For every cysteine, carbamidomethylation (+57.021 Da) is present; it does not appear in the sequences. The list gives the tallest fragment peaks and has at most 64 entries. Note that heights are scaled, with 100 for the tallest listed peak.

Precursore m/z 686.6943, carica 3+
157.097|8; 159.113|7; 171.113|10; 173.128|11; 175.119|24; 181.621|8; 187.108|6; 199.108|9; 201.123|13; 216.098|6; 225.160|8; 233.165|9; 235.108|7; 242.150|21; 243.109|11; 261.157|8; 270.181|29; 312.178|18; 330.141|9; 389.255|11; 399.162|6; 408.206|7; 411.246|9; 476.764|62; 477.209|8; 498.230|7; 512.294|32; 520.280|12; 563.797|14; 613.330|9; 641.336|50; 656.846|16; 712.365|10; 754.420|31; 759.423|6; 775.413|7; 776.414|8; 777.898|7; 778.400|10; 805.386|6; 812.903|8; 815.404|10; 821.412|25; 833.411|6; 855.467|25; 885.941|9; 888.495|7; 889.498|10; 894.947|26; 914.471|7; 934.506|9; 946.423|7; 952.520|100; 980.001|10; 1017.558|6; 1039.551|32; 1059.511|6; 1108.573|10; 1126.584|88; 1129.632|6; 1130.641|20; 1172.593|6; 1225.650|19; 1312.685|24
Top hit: VGIFSNQSVSSPTLETVHR
Probability correct: 0.99
Next best: none found
Modifications: none
Molecular formula: C89H144N26O30
Matched intensity: 84%
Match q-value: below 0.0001
Order not fixed by the main ion series: N6-Q7
Interpreted peaks: 175.12 is y1, 312.18 is y2, 411.25 is y3, 512.29 is y4, 641.34 is y5, 754.42 is y6, 855.47 is y7, 952.52 is y8, 476.76 is y8^2+, 1039.55 is y9, 520.28 is y9^2+, 1126.58 is y10, 563.80 is y10^2+, 1225.65 is y11, 613.33 is y11^2+, 1312.69 is y12, 656.85 is y12^2+, 777.90 is y14^2+, 821.41 is y15^2+, 894.95 is y16^2+, 980.00 is y18^2+, 157.10 is b2, 270.18 is b3, 833.41 is b8, 934.51 is y8-H2O, 1108.57 is y10-H2O, 712.37 is y13-NH3^2+, 812.90 is y15-NH3^2+, 885.94 is y16-H2O^2+, 815.40 is b8-H2O, 914.47 is b9-H2O, 159.11 is int SV-CO, 171.11 is int GI, 173.13 is int TV-CO, 187.11 is int SV, 199.11 is int PT, 201.12 is int TV, 216.10 is int QS, 233.17 is int IF-CO, 235.11 is int FS, 243.11 is int NQ, 261.16 is int IF, 330.14 is int SNQ, 477.21 is int FSNQ, 778.40 is y14^2+ M+1

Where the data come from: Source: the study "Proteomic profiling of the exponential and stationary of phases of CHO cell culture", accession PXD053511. The sample under study is from Cricetulus griseus. Experimental condition: strain: CHO-K1GS (non-antibody producing); material: cell pellet; medium: CD FortiCHO with 4 mM L-glutamine; treatment: cycloheximide before harvest; dose: 100 µg/ml for 5 min; time: 96 h (exponential phase). Digestion enzyme: trypsin. The mass spectrometer used was Orbitrap Eclipse, with HCD as the fragmentation method.